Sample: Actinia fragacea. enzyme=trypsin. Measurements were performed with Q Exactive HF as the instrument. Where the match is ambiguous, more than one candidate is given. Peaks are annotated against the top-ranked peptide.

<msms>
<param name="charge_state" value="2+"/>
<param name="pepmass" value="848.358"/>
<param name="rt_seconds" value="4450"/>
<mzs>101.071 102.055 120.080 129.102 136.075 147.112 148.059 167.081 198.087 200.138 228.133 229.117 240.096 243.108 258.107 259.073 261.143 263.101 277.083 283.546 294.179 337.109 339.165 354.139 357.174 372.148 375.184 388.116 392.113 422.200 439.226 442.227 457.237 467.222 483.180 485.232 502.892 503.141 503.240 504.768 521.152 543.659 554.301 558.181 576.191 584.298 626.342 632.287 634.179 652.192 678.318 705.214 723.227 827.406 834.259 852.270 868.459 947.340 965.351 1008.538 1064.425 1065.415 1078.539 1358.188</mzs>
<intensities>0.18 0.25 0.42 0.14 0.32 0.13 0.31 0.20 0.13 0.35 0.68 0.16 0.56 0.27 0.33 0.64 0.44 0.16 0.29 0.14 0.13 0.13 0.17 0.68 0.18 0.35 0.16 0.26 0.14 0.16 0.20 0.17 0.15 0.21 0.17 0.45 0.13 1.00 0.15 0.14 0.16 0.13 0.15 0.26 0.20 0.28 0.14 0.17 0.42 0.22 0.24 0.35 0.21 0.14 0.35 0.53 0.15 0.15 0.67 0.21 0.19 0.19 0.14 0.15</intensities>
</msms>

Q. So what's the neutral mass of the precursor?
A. Take the m/z, subtract 1.00728, multiply what remains by 2, and you get 1694.701 Da.

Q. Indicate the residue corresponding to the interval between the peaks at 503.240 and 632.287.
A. The interval measures 129.047 and matches glutamate (E), residue mass 129.043.

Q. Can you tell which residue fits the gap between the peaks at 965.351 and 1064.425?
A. Difference 99.074, in line with valine (V) (residue mass 99.068).

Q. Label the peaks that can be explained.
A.
148.059  y1 +E
261.143  y2 +L
375.184  y3 +N
503.240  y4 +Q
632.287  y5 +E
277.083  b2 +EM(ox)
521.152  b4 +ED
652.192  b5 +M
723.227  b6 +A
852.270  b7 +E
965.351  b8 +L
1064.425  b9 +V
357.174  y3-18
485.232  y4-18
827.406  y7-17
259.073  b2-18
388.116  b3-18
503.141  b4-18
634.179  b5-18
705.214  b6-18
834.259  b7-18
947.340  b8-18
102.055  a1
200.138  internal NL-28
228.133  internal NL
229.117  internal VE
240.096  internal EQ-18
243.108  internal QN
258.107  internal EQ
354.139  internal EQN-18
372.148  internal EQN
392.113  internal M(ox)ED
101.071  Imm-Q

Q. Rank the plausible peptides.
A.
#1 EM(ox)EDMAELVEQNLE, probability 0.99

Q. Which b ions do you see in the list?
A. b2, b4, b5, b6, b7, b8 and b9.

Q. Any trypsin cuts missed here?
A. None present.

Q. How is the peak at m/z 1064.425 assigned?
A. The ion observed at m/z 1064.425 is b9. It represents the first 9 residues (EMEDMAELV), charge 1+.